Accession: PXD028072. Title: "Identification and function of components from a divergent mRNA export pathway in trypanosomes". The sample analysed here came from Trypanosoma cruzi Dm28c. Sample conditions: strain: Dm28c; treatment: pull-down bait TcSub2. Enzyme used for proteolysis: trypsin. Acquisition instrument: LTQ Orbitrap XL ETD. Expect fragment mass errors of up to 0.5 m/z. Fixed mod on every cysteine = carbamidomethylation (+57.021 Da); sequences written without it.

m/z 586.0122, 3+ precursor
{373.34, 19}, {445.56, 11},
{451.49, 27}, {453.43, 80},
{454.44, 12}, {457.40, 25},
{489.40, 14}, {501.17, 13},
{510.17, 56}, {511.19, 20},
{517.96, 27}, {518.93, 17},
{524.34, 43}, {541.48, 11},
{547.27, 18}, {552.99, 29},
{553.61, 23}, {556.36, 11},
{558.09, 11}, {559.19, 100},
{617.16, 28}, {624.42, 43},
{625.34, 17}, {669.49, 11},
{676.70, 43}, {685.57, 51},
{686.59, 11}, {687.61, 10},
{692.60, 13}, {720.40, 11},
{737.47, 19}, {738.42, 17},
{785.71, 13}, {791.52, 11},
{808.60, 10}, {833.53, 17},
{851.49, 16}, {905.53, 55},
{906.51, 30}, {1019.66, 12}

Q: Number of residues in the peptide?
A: The peptide is 16 residues long.

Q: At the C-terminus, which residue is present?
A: Arginine [R].

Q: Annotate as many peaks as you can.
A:
mz,ion
373.34,y3
624.42,y5
737.47,y6
808.60,y7
905.53,y8
453.43,y8++
617.16,y11++
685.57,y12++
785.71,y14++
524.34,b5
851.49,b8
1019.66,b10
692.60,b13++
833.53,b8-H2O
558.09,b11-H2O++ or y10-NH3++
720.40,b7-H2O or y6-NH3
791.52,b15++ or y7-NH3
906.51,y8 isotope

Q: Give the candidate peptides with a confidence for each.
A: VSSIHTILPALNHVVR
Confidence in the match: 0.99

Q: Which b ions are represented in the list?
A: b5, b8, b10 and b13.

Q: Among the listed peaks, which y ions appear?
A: y3, y5, y6, y7, y8, y11, y12 and y14.

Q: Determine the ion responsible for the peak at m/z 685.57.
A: For m/z 685.57, the assignment is y12++: the last 12 residues (HTILPALNHVVR), charge 2+.

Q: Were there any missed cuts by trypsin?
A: No site was missed.